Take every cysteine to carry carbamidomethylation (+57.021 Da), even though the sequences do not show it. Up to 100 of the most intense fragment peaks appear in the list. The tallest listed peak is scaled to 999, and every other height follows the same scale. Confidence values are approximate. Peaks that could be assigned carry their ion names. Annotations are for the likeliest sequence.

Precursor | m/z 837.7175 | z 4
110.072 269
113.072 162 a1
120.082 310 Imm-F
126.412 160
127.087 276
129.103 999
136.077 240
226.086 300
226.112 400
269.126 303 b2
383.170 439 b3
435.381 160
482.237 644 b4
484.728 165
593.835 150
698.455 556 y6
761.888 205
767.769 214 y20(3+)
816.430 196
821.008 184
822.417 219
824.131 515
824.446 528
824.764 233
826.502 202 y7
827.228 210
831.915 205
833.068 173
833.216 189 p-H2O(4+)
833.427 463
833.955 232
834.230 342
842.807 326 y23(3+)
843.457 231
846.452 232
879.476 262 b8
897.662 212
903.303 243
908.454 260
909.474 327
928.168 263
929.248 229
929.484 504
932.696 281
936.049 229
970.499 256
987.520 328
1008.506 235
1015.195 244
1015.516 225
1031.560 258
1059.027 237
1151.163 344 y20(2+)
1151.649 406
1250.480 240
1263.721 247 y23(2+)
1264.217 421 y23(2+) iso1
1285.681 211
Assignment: [Carbamyl]-PQNVVLQGPAPWGFRLTGGIDFKQPLIISR
Certainty: 0.40
Next best: something unlisted (0.60)
Neutral mass: 3346.841 Da

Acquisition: Organisms in this study: Anolis carolinensis and Pogona vitticeps. Conditions of this sample: material: back skin. The peptides result from digestion with trypsin. MS2 spectra: HCD, acquired on Orbitrap Exploris 480.